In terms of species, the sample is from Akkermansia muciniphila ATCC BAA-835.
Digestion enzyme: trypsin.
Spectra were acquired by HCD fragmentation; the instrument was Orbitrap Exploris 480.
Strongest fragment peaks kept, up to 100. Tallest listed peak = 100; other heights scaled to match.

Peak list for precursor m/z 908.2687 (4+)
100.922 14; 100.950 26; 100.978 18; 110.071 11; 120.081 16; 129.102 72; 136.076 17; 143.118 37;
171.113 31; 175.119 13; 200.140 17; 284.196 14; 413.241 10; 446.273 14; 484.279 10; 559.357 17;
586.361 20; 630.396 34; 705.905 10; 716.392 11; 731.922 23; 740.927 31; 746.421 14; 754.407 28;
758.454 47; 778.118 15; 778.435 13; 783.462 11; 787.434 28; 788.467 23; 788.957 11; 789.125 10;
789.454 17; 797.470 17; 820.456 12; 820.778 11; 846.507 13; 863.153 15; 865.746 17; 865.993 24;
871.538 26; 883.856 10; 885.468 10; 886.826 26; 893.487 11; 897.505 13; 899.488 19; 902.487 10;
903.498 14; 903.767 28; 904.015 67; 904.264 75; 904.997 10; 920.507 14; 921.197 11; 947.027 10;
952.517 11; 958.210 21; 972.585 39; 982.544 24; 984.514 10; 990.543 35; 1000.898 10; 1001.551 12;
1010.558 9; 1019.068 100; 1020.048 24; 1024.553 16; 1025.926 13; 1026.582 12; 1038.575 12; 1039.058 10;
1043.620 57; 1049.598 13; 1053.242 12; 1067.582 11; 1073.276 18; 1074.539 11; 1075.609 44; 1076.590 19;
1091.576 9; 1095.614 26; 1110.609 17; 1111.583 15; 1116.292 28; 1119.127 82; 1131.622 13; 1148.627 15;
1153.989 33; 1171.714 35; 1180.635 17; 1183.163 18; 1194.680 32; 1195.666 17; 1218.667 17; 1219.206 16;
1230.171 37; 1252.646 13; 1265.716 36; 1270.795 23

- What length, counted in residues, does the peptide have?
  Residue count: 36.

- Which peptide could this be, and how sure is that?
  {"AVLEAAGVRDIVAKSLGSSNHANVVKATLQALASLR": "99%"}

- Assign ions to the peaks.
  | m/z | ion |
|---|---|
| 175.119 | y1 |
| 446.273 | y4 |
| 559.357 | y5 |
| 630.396 | y6 |
| 758.454 | y7 |
| 871.538 | y8 |
| 972.585 | y9 |
| 1043.620 | y10 |
| 1171.714 | y11 |
| 586.361 | y11++ |
| 1270.795 | y12 |
| 846.507 | y16++ |
| 947.027 | y18++ |
| 990.543 | y19++ |
| 1019.068 | y20++ |
| 1075.609 | y21++ |
| 1119.127 | y22++ |
| 746.421 | y22+++ |
| 1183.163 | y23++ |
| 789.125 | y23+++ |
| 1218.667 | y24++ |
| 1025.926 | y30+++ |
| 1049.598 | y31+++ |
| 1073.276 | y32+++ |
| 1116.292 | y33+++ |
| 1153.989 | y34+++ |
| 865.746 | y34++++ |
| 171.113 | b2 |
| 284.196 | b3 |
| 413.241 | b4 |
| 484.279 | b5 |
| 982.544 | b10 |
| 1095.614 | b11 |
| 1194.680 | b12 |
| 1265.716 | b13 |
| 740.927 | b15++ |
| 797.470 | b16++ |
| 1038.575 | b21++ |
| 716.392 | b22+++ |
| 754.407 | b23+++ |
| 1180.635 | b24++ |
| 787.434 | b24+++ |
| 1230.171 | b25++ |
| 820.456 | b25+++ |
| 863.153 | b26+++ |
| 886.826 | b27+++ |
| 920.507 | b28+++ |
| 958.210 | b29+++ |
| 1000.898 | b30+++ |
| 1024.553 | b31+++ |
| 1026.582 | y10-NH3 |
| 1010.558 | y20-NH3++ |
| 1110.609 | y22-NH3++ |
| 731.922 | b15-H2O++ |
| 788.467 | b16-H2O++ |
| 788.957 | b16-NH3++ |
| 143.118 | a2 |
| 903.767 | parent-H2O++++ |
| 904.015 | parent-NH3++++ |
| 200.140 | internal-AK |
| 110.071 | Imm-H |
| 789.454 | y23+++ isotope |
| 865.993 | y34++++ isotope |
| 904.264 | parent-NH3++++ isotope |